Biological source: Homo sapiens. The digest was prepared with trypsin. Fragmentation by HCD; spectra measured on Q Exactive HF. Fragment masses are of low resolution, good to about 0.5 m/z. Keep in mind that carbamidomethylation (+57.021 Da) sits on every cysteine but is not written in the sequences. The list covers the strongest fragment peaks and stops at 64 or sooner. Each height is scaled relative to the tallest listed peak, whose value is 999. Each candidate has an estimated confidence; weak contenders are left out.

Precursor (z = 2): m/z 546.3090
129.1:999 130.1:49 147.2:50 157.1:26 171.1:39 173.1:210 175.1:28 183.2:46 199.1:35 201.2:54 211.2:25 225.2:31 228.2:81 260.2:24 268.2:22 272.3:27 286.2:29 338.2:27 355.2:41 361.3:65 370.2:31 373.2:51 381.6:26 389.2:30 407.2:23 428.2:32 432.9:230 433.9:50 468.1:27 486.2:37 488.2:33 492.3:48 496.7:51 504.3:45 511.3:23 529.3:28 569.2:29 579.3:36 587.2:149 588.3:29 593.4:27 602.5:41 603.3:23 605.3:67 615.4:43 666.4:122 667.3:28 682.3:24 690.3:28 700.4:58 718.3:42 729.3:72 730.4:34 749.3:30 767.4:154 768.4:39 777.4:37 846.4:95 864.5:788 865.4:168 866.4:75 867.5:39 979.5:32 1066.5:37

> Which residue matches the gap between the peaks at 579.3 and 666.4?
The two peaks differ by 87.1; this matches serine (S), residue mass 87.0.

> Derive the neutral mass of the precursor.
1090.603 Da, from (m/z − 1.00728) × 2.

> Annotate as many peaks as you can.
| m/z | ion |
|---|---|
| 147.2 | y1 +K |
| 260.2 | y2 +I |
| 361.3 | y3 +T |
| 492.3 | y4 +M |
| 579.3 | y5 +S |
| 666.4 | y6 +S |
| 767.4 | y7 +T |
| 864.5 | y8 +P |
| 432.9 | y8++ |
| 228.2 | b2 +VK |
| 129.1 | y1-H2O |
| 749.3 | y7-H2O |
| 846.4 | y8-H2O |
| 211.2 | b2-NH3 |
| 667.3 | y6 13C |
| 768.4 | y7 13C |
| 865.4 | y8 13C |

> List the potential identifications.
VKPTSSMTIK (99%)